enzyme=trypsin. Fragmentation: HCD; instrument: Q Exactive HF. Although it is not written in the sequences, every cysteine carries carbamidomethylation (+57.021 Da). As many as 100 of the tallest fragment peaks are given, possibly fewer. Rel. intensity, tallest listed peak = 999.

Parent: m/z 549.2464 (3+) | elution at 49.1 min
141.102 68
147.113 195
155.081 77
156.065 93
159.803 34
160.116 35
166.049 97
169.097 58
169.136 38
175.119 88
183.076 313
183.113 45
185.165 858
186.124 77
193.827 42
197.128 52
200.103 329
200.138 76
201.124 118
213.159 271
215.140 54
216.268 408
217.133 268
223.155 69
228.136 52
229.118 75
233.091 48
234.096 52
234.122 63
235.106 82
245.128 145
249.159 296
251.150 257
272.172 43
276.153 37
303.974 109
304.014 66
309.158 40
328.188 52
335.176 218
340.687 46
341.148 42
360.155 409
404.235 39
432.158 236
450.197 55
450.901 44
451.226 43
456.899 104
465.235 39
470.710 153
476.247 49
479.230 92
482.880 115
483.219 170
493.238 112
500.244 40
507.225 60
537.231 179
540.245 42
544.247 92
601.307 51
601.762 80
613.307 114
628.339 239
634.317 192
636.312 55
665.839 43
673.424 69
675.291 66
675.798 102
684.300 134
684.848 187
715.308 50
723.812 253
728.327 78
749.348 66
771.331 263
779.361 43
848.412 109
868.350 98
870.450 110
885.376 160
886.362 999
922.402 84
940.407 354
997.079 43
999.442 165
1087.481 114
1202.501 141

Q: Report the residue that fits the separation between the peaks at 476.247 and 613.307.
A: The gap is 137.060, which matches histidine (H), residue mass 137.059.

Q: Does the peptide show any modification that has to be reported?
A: Modifications to report: none.

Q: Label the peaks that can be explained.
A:
- y1, 147.113
- y4, 476.247
- y5, 613.307
- y6, 728.327
- y8, 940.407
- y8^2+, 470.710
- y9, 1087.481
- y9^2+, 544.247
- y10, 1202.501
- y10^2+, 601.762
- y11^2+, 675.291
- y12^2+, 723.812
- y12^3+, 482.880
- b2, 200.103
- y8-18, 922.402
- y12-17^2+, 715.308
- b2-17, 183.076
- int(PFD), 360.155
- int(PFDF), 507.225
- y11^2+ isotope, 675.798

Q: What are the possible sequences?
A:
#1 AQPFDFPDDHQNSK: secure